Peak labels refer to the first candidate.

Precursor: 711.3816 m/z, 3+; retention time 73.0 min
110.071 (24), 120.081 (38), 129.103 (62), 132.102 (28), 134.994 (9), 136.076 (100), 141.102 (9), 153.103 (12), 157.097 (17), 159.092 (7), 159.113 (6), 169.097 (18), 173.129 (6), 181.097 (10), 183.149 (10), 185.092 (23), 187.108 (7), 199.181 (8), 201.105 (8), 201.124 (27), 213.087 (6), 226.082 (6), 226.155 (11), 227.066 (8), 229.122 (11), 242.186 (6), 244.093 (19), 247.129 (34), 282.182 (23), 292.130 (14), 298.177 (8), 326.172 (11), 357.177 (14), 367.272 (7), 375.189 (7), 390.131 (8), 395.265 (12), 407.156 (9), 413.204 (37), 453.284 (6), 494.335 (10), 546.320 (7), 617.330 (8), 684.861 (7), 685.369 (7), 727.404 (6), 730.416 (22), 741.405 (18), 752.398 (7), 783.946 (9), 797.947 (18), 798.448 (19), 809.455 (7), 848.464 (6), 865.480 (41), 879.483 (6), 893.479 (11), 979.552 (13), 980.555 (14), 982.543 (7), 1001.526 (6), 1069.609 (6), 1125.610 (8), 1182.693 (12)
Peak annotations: 132.102 (y1) | 247.129 (y2) | 375.189 (y3) | 185.092 (b2) | 298.177 (b3) | 413.204 (b4) | 752.398 (b7) | 865.480 (b8) | 684.861 (b12++) | 741.405 (b13++) | 797.947 (b14++) | 879.483 (b15++) | 229.122 (y2-H2O) | 357.177 (y3-H2O) | 157.097 (a2) | 326.172 (PID internal) | 407.156 (YQD internal) | 453.284 (PKNI internal) | 617.330 (PKYDL internal) | 730.416 (PKYDLL internal) | 136.076 (immonium Y) | 685.369 (b12++ isotope) | 798.448 (b14++ isotope)
Peptide candidates:
1) SPIDPKNIPKYDLLYQDI (0.99)
Elemental formula: C99H154N22O30; Precursor mass error: +1.3 ppm; Matched intensity: 48%; Bonds covered: 11 of 17; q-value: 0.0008; Observed mass: 2131.123 Da

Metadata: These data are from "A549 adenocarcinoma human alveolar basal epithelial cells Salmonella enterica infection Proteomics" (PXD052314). Organisms in this study: Escherichia coli and Homo sapiens. Recorded for this sample: strain: A549; material: cells. Proteolytic digestion was not part of the sample preparation. Note that the data were acquired on Orbitrap Exploris 480 with HCD fragmentation.